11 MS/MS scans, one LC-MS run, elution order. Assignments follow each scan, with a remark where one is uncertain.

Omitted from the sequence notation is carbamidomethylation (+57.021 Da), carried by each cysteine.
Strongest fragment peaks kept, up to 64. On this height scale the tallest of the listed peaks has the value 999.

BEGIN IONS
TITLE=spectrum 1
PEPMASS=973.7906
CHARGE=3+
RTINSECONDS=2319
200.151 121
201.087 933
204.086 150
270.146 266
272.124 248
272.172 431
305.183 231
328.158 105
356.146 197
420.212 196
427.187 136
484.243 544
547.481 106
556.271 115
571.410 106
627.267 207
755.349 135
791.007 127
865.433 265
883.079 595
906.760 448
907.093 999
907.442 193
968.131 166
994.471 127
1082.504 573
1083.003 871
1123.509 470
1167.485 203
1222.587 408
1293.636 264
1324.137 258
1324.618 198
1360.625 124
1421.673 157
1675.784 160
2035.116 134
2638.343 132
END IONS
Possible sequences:
#1 AEAPEEKPAEDSKDQAVEESETKDASK isolated at M+1, highly likely, 90%
Share of listed intensity explained: 74%; Protein's organism: Nematostella vectensis; Precursor neutral mass: 2918.350 Da (M+1 peak)
Peak labels: 201.087 is b2, 272.124 is b3, 305.183 is y3, 356.146 is PEE internal, 420.212 is y4, 427.187 is EAPE internal, 484.243 is PEEK internal, 627.267 is b6, 755.349 is b7, 865.433 is y8, 883.079 is y24(3+), 906.760 is y25(3+), 907.093 is y25(3+)+i, 994.471 is y9, 1082.504 is y20(2+), 1083.003 is y20(2+)+i, 1123.509 is y10, 1222.587 is y11, 1293.636 is y12, 1324.137 is y24(2+), 1421.673 is y13

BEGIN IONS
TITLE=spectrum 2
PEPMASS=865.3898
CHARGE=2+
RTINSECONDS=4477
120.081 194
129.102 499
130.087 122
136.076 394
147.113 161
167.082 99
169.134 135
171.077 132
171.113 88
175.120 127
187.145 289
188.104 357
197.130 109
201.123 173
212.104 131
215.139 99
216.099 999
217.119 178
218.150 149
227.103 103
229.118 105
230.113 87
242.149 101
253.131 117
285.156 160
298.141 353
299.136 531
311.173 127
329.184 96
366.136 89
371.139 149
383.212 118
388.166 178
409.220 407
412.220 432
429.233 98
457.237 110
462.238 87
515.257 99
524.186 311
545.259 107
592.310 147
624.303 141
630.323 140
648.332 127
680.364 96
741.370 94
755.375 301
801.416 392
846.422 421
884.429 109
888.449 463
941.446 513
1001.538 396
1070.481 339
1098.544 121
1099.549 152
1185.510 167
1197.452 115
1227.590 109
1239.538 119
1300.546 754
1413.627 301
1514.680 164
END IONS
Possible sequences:
#1 NTTLDDEGEYTCIAK, almost certain, 99%
Share of listed intensity explained: 52%; Protein's organism: Nematostella vectensis; Precursor neutral mass: 1728.765 Da
Peak labels: 129.102 is y1-18, 130.087 is y1-17, 136.076 is imm Y, 147.113 is y1, 187.145 is TL-28 internal, 188.104 is a2, 197.130 is TL-18 internal, 201.123 is y2-17, 215.139 is TL internal, 216.099 is b2, 218.150 is y2, 229.118 is LD internal, 299.136 is b3-18, 412.220 is b4-18, 545.259 is b5, 592.310 is y5, 755.375 is y6, 884.429 is y7, 941.446 is y8, 1070.481 is y9, 1185.510 is y10, 1300.546 is y11, 1413.627 is y12, 1514.680 is y13

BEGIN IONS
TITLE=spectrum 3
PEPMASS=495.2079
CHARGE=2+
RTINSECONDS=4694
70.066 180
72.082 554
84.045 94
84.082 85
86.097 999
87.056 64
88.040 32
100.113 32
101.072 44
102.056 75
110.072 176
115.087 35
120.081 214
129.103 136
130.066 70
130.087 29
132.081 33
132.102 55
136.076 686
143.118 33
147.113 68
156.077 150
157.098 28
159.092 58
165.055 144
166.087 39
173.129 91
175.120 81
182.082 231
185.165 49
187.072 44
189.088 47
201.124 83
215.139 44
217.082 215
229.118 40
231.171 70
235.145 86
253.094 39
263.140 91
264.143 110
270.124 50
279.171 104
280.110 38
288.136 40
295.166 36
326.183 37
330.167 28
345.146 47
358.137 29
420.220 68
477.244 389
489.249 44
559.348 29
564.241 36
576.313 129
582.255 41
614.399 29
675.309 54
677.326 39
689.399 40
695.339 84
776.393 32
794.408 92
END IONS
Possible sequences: none found
Precursor neutral mass: 988.401 Da

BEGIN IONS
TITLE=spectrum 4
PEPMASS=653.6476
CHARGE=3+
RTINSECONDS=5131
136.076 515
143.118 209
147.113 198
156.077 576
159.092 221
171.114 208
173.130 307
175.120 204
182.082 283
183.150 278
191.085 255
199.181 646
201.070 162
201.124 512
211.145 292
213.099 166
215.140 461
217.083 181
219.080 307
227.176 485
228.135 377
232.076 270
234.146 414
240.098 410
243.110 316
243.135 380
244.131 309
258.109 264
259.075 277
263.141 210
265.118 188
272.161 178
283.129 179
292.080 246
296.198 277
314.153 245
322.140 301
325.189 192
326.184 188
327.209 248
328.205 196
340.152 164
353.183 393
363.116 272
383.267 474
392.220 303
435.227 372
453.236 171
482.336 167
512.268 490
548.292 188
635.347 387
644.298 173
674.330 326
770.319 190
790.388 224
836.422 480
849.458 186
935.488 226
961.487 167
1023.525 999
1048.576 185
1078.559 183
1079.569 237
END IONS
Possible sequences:
#1 MSLEACMLPGQHVGVDSK, more likely than not, 80%
Precursor neutral mass: 1957.921 Da
Peak labels: 147.113 is y1, 191.085 is a2, 201.070 is b2-18, 219.080 is b2, 234.146 is y2, 244.131 is y5-18(2+), 314.153 is b3-18, 435.227 is y8(2+), 512.268 is y10(2+), 1023.525 is y10

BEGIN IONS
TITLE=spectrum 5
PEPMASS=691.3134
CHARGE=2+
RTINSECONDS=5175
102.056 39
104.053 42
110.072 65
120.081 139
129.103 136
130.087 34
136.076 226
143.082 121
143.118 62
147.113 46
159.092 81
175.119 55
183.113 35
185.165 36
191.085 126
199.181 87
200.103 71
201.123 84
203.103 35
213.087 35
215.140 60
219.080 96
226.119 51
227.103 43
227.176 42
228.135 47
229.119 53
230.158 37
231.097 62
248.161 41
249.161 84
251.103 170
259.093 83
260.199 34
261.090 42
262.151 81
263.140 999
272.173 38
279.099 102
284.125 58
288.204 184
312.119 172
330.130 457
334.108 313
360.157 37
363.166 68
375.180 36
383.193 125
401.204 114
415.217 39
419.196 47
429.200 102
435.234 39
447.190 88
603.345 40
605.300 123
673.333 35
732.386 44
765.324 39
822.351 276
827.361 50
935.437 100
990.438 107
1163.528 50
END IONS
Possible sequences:
#1 SMDLIGCPMETK, almost certain, 99%
Share of listed intensity explained: 25%; Protein's organism: Nematostella vectensis; Precursor neutral mass: 1380.612 Da
Peak labels: 102.056 is imm E, 104.053 is imm M, 129.103 is y1-18, 130.087 is y1-17, 147.113 is y1, 191.085 is a2, 219.080 is b2, 248.161 is y2, 334.108 is b3, 360.157 is MDL internal, 419.196 is a4, 447.190 is b4, 605.300 is y5, 765.324 is y6, 822.351 is y7, 935.437 is y8

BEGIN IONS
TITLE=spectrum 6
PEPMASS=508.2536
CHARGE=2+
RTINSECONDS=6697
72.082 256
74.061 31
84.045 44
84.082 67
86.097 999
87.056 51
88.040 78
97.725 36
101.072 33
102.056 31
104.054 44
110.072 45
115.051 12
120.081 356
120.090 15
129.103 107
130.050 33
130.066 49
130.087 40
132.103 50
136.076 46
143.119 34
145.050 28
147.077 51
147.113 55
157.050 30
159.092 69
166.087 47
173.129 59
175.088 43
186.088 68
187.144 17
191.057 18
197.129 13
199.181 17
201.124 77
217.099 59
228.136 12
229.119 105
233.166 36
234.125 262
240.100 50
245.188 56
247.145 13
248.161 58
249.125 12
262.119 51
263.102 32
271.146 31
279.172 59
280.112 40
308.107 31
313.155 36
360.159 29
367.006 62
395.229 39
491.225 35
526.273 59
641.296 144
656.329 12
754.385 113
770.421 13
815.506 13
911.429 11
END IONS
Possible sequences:
#1 NFIDMFTK, almost certain, 99%
Share of listed intensity explained: 61%; Protein's organism: Nematostella vectensis; Precursor neutral mass: 1014.493 Da
Peak labels: 74.061 is imm T, 84.082 is imm K-17, 86.097 is imm L/I, 87.056 is a1, 88.040 is imm D, 104.054 is imm M, 120.081 is imm F, 129.103 is y1-18, 130.087 is y1-17, 147.113 is y1, 201.124 is ID-28 internal, 229.119 is ID internal, 234.125 is a2, 248.161 is y2, 249.125 is FT internal, 262.119 is b2, 360.159 is IDM internal, 395.229 is y3, 526.273 is y4, 641.296 is y5, 754.385 is y6

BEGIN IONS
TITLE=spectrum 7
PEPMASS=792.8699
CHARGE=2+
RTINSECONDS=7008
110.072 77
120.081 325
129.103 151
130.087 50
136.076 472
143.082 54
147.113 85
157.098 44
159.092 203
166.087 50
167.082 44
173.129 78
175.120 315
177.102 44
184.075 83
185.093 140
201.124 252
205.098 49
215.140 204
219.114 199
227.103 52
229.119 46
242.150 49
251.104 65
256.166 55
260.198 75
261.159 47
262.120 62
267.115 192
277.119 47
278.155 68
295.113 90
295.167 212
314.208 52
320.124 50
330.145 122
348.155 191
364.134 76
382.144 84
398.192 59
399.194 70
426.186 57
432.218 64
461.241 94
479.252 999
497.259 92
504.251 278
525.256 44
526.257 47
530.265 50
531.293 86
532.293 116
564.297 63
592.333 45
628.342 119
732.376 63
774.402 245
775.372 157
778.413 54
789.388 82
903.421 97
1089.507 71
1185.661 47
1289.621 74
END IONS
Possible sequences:
#1 YMSLWNGLDPEMK isolated at M+1, almost certain, 99%
Share of listed intensity explained: 27%; Precursor neutral mass: 1583.725 Da (M+1 peak)
Peak labels: 129.103 is y1-18, 130.087 is y1-17, 136.076 is imm Y, 147.113 is y1, 159.092 is imm W, 267.115 is a2, 278.155 is y2, 295.113 is b2, 364.134 is b3-18, 382.144 is b3, 504.251 is y4, 789.388 is y7, 903.421 is y8, 1089.507 is y9, 1289.621 is y11

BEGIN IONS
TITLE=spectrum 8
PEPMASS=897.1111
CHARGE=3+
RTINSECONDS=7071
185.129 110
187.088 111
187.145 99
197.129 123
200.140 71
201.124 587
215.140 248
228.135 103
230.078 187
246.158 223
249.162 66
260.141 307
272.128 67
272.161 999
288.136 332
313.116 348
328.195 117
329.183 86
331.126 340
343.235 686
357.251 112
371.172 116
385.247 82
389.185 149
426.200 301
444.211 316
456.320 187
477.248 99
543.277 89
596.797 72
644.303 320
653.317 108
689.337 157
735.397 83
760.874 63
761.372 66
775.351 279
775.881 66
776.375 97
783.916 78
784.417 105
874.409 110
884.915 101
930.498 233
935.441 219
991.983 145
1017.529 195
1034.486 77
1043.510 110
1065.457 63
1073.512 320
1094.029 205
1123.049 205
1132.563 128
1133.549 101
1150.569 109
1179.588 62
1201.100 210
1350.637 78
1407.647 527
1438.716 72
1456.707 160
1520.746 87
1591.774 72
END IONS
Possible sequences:
#1 N(+0.98)NTLVYLTSDQGPHLEEGLESGWK isolated at M+1, about even, 50%
#2 NN(+0.98)TLVYLTSDQGPHLEEGLESGWK isolated at M+1, about even, 40%
Protein's organism: Nematostella vectensis; Precursor neutral mass: 2688.311 Da (M+1 peak)
Peak labels for the leading candidate: 230.078 is b2, 313.116 is b3-18, 329.183 is NTL internal, 331.126 is b3, 426.200 is b4-18, 444.211 is b4, 477.248 is y4, 543.277 is b5, 884.915 is y16(2+), 935.441 is y17(2+), 991.983 is y18(2+), 1034.486 is y9, 1073.512 is y19(2+), 1123.049 is y20(2+), 1179.588 is y21(2+), 1438.716 is y13

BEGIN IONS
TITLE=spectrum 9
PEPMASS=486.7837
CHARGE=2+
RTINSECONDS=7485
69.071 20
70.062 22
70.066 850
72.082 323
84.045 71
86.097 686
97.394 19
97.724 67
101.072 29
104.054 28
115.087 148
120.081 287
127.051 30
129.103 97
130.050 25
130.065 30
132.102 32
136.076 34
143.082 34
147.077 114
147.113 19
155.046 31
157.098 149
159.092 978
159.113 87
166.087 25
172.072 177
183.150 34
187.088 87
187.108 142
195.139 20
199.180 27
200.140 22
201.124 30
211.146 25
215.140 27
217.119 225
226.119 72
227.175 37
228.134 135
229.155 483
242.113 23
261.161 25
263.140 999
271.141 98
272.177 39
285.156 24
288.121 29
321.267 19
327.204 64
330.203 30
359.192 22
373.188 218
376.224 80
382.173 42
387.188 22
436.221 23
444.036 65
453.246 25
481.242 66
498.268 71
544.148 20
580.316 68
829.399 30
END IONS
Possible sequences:
#1 GNVQVVLPF, almost certain, 99%
Share of listed intensity explained: 53%; Protein's organism: Nematostella vectensis; Precursor neutral mass: 971.553 Da
Peak labels: 70.066 is imm P, 72.082 is imm V, 84.045 is imm Q-17, 86.097 is imm L/I, 101.072 is imm Q, 120.081 is imm F, 155.046 is b2-17, 166.087 is y1, 172.072 is b2, 183.150 is LP-28 internal, 200.140 is VQ-28 internal, 211.146 is LP internal, 228.134 is VQ internal, 263.140 is y2, 271.141 is b3, 327.204 is VQV internal, 376.224 is y3, 382.173 is b4-17, 481.242 is b5-17, 498.268 is b5, 580.316 is b6-17

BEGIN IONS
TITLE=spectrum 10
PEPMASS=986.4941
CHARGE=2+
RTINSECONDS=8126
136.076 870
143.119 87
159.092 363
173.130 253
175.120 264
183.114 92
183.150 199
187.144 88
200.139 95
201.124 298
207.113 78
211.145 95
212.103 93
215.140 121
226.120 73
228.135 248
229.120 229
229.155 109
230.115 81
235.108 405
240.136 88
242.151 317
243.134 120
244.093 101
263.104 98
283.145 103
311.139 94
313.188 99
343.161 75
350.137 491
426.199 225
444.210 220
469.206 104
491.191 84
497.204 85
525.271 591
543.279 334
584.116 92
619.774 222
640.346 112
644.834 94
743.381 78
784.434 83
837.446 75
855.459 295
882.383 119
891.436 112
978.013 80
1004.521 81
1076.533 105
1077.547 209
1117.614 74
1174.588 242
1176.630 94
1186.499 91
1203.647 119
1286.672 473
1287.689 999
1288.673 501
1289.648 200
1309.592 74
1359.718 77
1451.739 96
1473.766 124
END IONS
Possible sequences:
#1 GEYFWPIGDTGAWTGALK isolated at M+3, less likely, 35%
Precursor neutral mass: 1970.974 Da (M+3 peak)
Peak labels: 136.076 is imm Y, 159.092 is imm W, 350.137 is b3, 469.206 is a4, 497.204 is b4, 1076.533 is y11, 1286.672 is y13

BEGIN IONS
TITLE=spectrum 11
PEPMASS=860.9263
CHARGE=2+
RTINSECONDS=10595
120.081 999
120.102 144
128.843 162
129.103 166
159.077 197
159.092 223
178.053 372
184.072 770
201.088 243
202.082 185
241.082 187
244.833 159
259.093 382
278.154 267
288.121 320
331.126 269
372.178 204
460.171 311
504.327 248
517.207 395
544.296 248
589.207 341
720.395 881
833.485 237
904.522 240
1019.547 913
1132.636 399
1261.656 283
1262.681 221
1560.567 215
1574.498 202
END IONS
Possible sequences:
#1 (+43.01)-SAEEELDALTDLLMK, highly likely, 90%
Share of listed intensity explained: 63%; Protein's organism: Nematostella vectensis; Precursor neutral mass: 1719.838 Da
Peak labels: 129.103 is y1-18, 184.072 is b2-18, 201.088 is AE internal, 202.082 is b2, 241.082 is EE-18 internal, 259.093 is EE internal, 278.154 is y2, 331.126 is b3, 372.178 is EEL internal, 460.171 is b4, 504.327 is y4, 589.207 is b5, 720.395 is y6, 833.485 is y7, 904.522 is y8, 1019.547 is y9, 1132.636 is y10, 1261.656 is y11

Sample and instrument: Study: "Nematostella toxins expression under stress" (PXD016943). The analysed material came from Nematostella vectensis. Sample conditions: material: whole polyps (3 females pooled); strain: North Carolina population; treatment: control (20 °C, normal conditions). Digestion: trypsin. Tandem mass spectra were obtained on Q Exactive by means of HCD fragmentation.